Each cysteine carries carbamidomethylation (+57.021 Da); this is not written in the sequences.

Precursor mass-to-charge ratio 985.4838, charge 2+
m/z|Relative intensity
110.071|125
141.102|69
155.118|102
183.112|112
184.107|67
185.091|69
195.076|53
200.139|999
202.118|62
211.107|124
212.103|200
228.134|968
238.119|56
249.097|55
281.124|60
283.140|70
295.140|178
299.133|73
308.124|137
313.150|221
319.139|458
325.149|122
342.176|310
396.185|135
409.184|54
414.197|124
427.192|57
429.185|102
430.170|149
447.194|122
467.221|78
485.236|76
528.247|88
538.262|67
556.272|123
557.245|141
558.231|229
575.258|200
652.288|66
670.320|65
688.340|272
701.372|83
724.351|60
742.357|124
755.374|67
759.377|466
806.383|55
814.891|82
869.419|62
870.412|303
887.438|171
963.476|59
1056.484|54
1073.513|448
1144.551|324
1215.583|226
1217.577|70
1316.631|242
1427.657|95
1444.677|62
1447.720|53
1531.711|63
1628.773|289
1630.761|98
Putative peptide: NINPSQTAAWQALQQHY
Probability: 0.99
Molecular formula: C87H128N26O27
Error: +4.5 ppm
Matched intensity: 83%
Bond coverage: 14 of 16
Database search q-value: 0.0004
Cleavage: one end was not made by the enzyme
Fragment ions:
* 110.071 = imm(H)
* 184.107 = internal-NP-CO
* 185.091 = internal-PS
* 200.139 = a2
* 211.107 = b2-NH3
* 212.103 = internal-NP
* 228.134 = b2
* 281.124 = internal-NPS-H2O
* 295.140 = internal-PSQ-H2O
* 299.133 = internal-NPS
* 313.150 = internal-PSQ
* 319.139 = y2
* 325.149 = b3-NH3
* 342.176 = b3
* 414.197 = internal-PSQT
* 427.192 = internal-NPSQ
* 429.185 = y3-H2O
* 430.170 = y3-NH3
* 447.194 = y3
* 485.236 = internal-PSQTA
* 556.272 = internal-PSQTAA
* 557.245 = y4-H2O
* 558.231 = y4-NH3
* 575.258 = y4
* 688.340 = y5
* 742.357 = y6-NH3
* 755.374 = b7
* 759.377 = y6
* 806.383 = y14-NH3²⁺
* 814.891 = y14²⁺
* 870.412 = y7-NH3
* 887.438 = y7
* 1056.484 = y8-NH3
* 1073.513 = y8
* 1144.551 = y9
* 1215.583 = y10
* 1316.631 = y11
* 1427.657 = y12-NH3
* 1444.677 = y12
* 1531.711 = y13
* 1628.773 = y14

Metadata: The digestion used trypsin. Instrument: Q Exactive, HCD.